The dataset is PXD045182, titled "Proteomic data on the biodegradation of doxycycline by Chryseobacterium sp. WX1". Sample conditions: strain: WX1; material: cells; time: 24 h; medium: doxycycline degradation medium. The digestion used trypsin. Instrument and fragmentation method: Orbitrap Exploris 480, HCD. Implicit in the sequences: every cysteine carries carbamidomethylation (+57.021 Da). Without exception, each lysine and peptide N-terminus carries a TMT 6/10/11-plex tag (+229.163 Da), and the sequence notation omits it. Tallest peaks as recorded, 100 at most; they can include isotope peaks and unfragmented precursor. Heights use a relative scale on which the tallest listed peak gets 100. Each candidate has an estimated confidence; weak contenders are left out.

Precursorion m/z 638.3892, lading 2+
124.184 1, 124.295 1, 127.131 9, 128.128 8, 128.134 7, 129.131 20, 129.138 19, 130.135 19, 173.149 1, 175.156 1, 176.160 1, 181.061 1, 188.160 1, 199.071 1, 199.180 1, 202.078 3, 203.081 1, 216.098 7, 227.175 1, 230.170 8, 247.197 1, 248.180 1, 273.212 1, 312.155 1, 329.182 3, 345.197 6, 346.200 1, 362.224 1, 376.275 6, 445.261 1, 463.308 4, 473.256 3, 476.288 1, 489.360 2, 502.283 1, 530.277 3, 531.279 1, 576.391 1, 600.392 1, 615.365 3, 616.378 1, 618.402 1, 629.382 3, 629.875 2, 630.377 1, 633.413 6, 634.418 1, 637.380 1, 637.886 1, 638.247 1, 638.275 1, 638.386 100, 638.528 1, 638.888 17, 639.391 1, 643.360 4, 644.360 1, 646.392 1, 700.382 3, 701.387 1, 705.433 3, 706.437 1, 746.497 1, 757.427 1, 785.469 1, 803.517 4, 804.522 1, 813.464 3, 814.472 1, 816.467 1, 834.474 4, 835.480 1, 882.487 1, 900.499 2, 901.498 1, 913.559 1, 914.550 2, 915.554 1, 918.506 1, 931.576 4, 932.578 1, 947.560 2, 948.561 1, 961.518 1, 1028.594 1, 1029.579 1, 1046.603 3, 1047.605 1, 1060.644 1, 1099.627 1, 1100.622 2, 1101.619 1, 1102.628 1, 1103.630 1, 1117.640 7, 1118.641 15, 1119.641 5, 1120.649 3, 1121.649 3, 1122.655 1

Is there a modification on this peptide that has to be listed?
No, none.

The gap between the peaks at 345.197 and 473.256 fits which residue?
gap=128.059; residue=glutamine (Q); residue mass=128.059

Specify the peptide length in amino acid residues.
A total of 8 residues.

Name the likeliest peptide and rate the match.
DQGIGLSK (almost certain, 99%)

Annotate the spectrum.
638.39 -> parent²⁺ | 129.13 -> reporter | 130.14 -> reporter | 129.14 -> reporter | 638.89 -> parent²⁺+i | 127.13 -> reporter | 230.17 -> intact tag | 128.13 -> reporter | 128.13 -> reporter | 633.41 -> y4 | 345.20 -> b1 | 376.28 -> y1 | 931.58 -> y7 | 643.36 -> b4 | 463.31 -> y2 | 803.52 -> y6 | 530.28 -> b3 | 700.38 -> b5 | 813.46 -> b6 | 615.37 -> a4 | 473.26 -> b2 | 629.38 -> parent-H2O²⁺ | 629.88 -> parent-NH3²⁺ | 914.55 -> y7-NH3 | 900.50 -> b7 | 746.50 -> y5 | 576.39 -> y3 | 445.26 -> a2 | 785.47 -> a6 | 639.39 -> parent²⁺+2i | 634.42 -> y4+i | 932.58 -> y7+i | 804.52 -> y6+i | 630.38 -> parent-NH3²⁺+i | 644.36 -> b4+i | 913.56 -> y7-H2O | 502.28 -> a3 | 346.20 -> b1+i | 701.39 -> b5+i | 814.47 -> b6+i | 531.28 -> b3+i | 901.50 -> b7+i | 882.49 -> b7-H2O | 915.55 -> y7-NH3+i

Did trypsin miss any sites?
No site was missed.

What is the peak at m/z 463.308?
m/z 463.308 corresponds to y2, i.e. the last 2 residues (SK), charge 1+.

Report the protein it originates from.
Nucleoid-associated protein (EG352_09935, A0AAD1DUQ1, Chryseobacterium indologenes), residues 146 to 153 (shared; other genes: 4).